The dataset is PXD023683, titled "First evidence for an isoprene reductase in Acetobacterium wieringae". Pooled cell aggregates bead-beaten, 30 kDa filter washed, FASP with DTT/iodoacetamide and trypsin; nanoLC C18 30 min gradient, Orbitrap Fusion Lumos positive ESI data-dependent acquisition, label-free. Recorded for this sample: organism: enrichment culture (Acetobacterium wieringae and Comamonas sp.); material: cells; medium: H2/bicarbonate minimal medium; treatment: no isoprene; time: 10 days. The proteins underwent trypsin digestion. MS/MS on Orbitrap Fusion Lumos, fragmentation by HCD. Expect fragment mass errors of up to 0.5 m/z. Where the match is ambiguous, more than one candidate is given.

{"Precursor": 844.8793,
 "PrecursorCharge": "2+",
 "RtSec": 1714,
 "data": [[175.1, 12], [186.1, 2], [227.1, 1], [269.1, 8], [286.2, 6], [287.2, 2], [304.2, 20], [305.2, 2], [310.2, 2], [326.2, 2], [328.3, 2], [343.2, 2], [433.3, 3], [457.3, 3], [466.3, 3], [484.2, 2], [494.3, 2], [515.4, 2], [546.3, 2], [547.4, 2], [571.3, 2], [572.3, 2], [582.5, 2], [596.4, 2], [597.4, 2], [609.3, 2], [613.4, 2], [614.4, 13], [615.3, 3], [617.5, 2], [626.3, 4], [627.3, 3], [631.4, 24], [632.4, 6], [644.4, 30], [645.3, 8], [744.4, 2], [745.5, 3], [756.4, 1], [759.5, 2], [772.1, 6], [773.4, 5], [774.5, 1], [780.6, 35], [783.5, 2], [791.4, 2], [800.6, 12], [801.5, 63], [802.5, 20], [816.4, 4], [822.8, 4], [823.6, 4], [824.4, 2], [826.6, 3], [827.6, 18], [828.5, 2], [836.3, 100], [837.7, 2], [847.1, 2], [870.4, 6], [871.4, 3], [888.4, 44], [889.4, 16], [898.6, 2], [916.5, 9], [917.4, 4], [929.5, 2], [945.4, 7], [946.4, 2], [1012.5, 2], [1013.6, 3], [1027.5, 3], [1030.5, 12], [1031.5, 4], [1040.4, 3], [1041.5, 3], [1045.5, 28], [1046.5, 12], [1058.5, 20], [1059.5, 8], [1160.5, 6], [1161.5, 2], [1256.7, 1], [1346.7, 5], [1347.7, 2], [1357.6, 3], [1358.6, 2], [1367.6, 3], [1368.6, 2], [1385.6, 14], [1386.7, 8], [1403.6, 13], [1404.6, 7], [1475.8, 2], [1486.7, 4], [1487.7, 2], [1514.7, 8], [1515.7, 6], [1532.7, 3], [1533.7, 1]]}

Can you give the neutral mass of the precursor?
1687.744 Da, i.e. (m/z − 1.00728) × 2.

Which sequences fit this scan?
- ERGWDEDGIPTEER, near certain

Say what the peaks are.
836.3,p-H2O²⁺
801.5,y7
888.4,b7
780.6,y13²⁺
644.4,b5
1045.5,y9
631.4,y5
1058.5,b9
304.2,y2
802.5,y7 M+1
889.4,b7 M+1
1385.6,b12
1403.6,y12
614.4,y5-NH3
1046.5,y9 M+1
175.1,y1
1030.5,a9
916.5,y8
1514.7,b13
645.3,b5 M+1
1059.5,b9 M+1
269.1,b2-NH3
1404.6,y12 M+1
945.4,b8
1160.5,y10
1515.7,b13 M+1
632.4,y5 M+1
870.4,b7-H2O
773.4,b6
1346.7,y11
626.3,b5-H2O
1486.7,a13
1357.6,a12
745.5,a6
1041.5,b9-NH3
615.3,y5-NH3 M+1
1367.6,b12-H2O
1027.5,y9-H2O
433.3,y3
1040.4,b9-H2O
1161.5,y10 M+1
744.4,y6
326.2,b3-NH3
1347.7,y11 M+1
946.4,b8 M+1
343.2,b3
774.5,b6 M+1